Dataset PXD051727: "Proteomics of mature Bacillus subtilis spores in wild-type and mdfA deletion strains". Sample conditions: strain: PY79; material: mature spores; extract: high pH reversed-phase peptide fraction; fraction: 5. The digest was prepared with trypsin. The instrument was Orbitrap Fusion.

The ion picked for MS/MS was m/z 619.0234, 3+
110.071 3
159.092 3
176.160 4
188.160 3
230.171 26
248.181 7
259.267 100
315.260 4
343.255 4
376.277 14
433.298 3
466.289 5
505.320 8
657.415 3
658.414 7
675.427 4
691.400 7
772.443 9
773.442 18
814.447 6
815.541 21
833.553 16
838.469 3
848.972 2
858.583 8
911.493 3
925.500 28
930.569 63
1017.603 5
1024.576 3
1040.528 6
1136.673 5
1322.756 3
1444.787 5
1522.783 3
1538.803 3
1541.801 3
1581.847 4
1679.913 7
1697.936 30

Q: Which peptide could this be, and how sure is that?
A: [TMT6plex]-LK[TMT6plex]DN[Deamidated]SFWEK[TMT6plex] (confidence 0.99)

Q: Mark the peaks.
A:
y1	376.277
y2	505.320
y3	691.400
y4	838.469
y5	925.500
y6	1040.528
b1	343.255
b3	815.541
b4	930.569
b5	1017.603
a1	315.260
immonium W	159.092
intact tag	230.171

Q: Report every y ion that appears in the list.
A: y1, y2, y3, y4, y5 and y6.

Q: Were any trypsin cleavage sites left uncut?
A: 1 skipped, after K2.